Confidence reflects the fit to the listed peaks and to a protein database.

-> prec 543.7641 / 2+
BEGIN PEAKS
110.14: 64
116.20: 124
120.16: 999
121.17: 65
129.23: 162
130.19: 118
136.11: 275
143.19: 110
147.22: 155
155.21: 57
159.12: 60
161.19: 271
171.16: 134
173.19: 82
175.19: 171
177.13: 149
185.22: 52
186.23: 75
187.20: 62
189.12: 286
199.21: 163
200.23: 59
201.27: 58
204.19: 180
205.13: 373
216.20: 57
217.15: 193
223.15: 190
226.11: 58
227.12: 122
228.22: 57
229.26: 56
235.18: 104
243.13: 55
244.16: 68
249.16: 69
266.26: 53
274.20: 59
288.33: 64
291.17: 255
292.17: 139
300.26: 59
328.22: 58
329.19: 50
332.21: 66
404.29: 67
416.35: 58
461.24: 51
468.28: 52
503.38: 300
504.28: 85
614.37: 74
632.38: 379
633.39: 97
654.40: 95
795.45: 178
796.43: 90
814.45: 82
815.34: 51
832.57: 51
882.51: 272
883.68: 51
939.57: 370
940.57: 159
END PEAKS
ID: FGSYESQLR
How sure: very strong, 99%
Alternatives: none
Calculated mass: 1085.5142 Da | Intensity explained: 38% | Backbone bonds with an ion: 8 of 8 | From protein: TAR DNA-binding protein 43 (LOC409065, A0A7M7R6M1) | Measured neutral mass: 1085.514 Da | Residues whose order the peaks leave open: none
Marked peaks: 136.11 immonium Y, 175.19 y1, 177.13 a2, 205.13 b2, 274.20 b3-H2O, 288.33 y2, 292.17 b3, 416.35 y3, 503.38 y4, 504.28 y4 isotope, 614.37 y5-H2O, 632.38 y5, 633.39 y5 isotope, 795.45 y6, 796.43 y6 isotope, 882.51 y7, 883.68 y7 isotope, 939.57 y8, 940.57 y8 isotope

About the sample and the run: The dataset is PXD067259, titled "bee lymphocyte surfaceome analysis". Derived from Apis mellifera. The sample: material: hemocytes; extract: cell-surface tryptic shaving peptides. The digesting enzyme was trypsin. Acquisition details: instrument Orbitrap Exploris 240, fragmentation HCD. MS2 resolution: low (0.5 m/z tolerance).